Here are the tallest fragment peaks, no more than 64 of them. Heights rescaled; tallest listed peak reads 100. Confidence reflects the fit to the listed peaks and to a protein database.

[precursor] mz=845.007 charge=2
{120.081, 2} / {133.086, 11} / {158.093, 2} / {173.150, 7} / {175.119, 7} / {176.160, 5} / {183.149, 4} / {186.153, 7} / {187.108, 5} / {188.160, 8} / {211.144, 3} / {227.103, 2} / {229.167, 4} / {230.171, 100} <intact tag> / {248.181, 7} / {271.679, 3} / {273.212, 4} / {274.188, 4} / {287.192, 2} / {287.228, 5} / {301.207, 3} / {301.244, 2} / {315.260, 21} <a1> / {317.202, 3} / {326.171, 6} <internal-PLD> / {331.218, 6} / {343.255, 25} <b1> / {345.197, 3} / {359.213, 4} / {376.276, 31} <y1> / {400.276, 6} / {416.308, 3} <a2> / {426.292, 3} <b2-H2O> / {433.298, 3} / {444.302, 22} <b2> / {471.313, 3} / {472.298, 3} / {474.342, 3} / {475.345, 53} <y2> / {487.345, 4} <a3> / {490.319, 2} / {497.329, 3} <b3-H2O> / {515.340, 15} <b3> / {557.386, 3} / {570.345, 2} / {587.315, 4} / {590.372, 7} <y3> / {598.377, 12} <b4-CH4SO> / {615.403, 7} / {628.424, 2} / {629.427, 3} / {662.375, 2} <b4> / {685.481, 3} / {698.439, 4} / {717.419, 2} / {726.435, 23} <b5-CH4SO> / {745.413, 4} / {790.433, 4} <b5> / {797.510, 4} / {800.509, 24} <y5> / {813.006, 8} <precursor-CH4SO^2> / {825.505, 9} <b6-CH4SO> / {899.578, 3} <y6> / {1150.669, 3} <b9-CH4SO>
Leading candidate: [+229.1629]-ITAM[+15.9949]QVPLDVK[+229.1629]
How sure: 0.99
Other candidates: -
Chemical formula: C70[13C]8H135N15[15N]2O21S
Calculated mass: 1687.9948 Da
Bonds covered: 9 of 10
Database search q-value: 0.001
From protein: Nucleoid-associated protein (EHUX00137_LOCUS23690, A0A7S3SMZ7)
Residues: 132-142
Species: Emiliania huxleyi
Precursor neutral mass: 1687.999 Da

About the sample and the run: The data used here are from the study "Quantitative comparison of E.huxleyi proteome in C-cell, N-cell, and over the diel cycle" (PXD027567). Species of origin: Emiliania huxleyi. The proteins were cleaved with trypsin. Fragmentation by HCD; spectra measured on Q Exactive HF.